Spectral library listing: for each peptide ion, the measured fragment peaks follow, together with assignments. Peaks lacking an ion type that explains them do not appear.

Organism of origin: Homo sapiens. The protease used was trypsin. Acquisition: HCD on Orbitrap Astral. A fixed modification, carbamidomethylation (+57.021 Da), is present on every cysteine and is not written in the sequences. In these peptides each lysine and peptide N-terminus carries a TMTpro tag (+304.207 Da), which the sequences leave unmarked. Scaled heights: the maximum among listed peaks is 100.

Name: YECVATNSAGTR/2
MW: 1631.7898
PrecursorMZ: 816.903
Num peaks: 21
158.092 20 y(1)-NH3
175.119 100 y(1)
216.097 15 int(SAG)
276.164 16 y(2)
316.162 20 y(3)-NH3
333.187 16 y(3)
387.198 15 y(4)-NH3
404.224 45 y(4)
440.280 15 a(1)
468.280 58 b(1)
491.257 15 y(5)
588.272 33 y(6)-NH3
597.323 27 b(2)
757.350 52 b(3)
777.380 60 y(8)
807.905 30 prec-H2O^2+
856.422 43 b(4)
876.450 29 y(9)
927.455 34 b(5)
1036.489 90 y(10)
1165.521 43 y(11)
Conf.: 0.99

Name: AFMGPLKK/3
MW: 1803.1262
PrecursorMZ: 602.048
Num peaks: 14
305.216 48 whole tag
348.254 25 a(1)
376.251 100 b(1)
451.319 98 y(1)
523.318 59 b(2)
547.383 19 y(4)^2+
575.891 44 y(5)^2+
641.411 37 y(6)^2+
654.361 48 b(3)
677.414 52 b(7)^2+
711.380 71 b(4)
714.952 34 y(7)^2+
921.515 18 b(6)
1150.777 20 y(5)
Conf.: 0.99

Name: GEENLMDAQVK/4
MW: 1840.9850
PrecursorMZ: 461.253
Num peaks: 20
159.076 11 int(DA-CO)
187.071 7 int(DA)
200.102 4 int(AQ)
247.074 10 int(MD)
305.214 7 whole tag
315.128 4 int(DAQ)
360.157 5 int(LMD)
362.234 25 b(1)
451.319 100 y(1)
463.283 4 a(2)
491.278 24 b(2)
550.387 41 y(2)
592.327 8 a(3)
602.313 4 b(3)-H2O
620.320 16 b(3)
661.418 5 y(3)-NH3
717.336 4 b(4)-NH3
734.364 61 b(4)
830.417 5 b(5)-NH3
847.446 21 b(5)
Conf.: 0.99

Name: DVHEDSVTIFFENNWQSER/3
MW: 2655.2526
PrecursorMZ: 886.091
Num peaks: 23
110.071 41 imm H
175.118 18 y(1)
304.162 11 y(2)
328.689 23 b(3)^2+
391.193 8 y(3)
393.210 18 b(4)^2+
420.241 35 b(1)
450.722 22 b(5)^2+
485.231 54 b(6)-H2O^2+
494.236 46 b(6)^2+
519.310 24 b(2)
534.767 18 b(7)-H2O^2+
543.772 18 b(7)^2+
585.287 100 b(8)-H2O^2+
656.368 9 b(3)
688.305 12 y(5)-NH3
705.328 13 y(5)
933.433 15 y(7)
1062.450 10 y(8)
1209.529 21 y(9)
1356.607 56 y(10)
1570.732 16 y(12)
1756.837 10 y(14)
Conf.: 0.99

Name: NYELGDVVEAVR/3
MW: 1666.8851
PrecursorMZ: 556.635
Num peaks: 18
136.076 46 imm Y
158.093 48 y(1)-NH3
175.118 75 y(1)
229.118 25 int(VE)
257.159 18 y(2)-NH3
286.140 38 int(LGD)
305.216 22 whole tag
345.224 29 y(3)
419.256 44 b(1)
474.267 99 y(4)
573.336 87 y(5)
582.319 41 b(2)
683.369 32 a(3)
711.360 100 b(3)
787.430 25 y(7)
844.451 96 y(8)
957.537 23 y(9)
996.494 78 b(6)
Conf.: 0.99